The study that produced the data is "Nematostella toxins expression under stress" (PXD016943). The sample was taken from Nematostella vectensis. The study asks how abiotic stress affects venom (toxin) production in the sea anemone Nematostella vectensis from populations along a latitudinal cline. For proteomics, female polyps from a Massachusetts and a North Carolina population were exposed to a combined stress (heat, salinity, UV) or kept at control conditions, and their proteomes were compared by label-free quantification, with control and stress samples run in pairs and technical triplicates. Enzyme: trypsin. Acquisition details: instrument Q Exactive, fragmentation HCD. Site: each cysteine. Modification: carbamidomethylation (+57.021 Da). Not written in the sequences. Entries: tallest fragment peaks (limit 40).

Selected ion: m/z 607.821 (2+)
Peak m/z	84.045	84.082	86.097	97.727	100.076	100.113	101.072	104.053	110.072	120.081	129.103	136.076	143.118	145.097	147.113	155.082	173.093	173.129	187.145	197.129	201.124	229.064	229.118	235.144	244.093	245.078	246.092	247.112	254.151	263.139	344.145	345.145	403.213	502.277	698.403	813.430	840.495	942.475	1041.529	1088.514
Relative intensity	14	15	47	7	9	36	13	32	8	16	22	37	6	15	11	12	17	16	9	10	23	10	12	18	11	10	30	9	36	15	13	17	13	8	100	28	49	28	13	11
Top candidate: MNEPADVAIVR
Match confidence: uncertain, 60%
Annotated peaks:
- 840.495: y8
- 246.092: b2
- 229.064: b2-NH3
- 84.045: Imm-E-H2O
- 86.097: Imm-L/I
- 104.053: Imm-M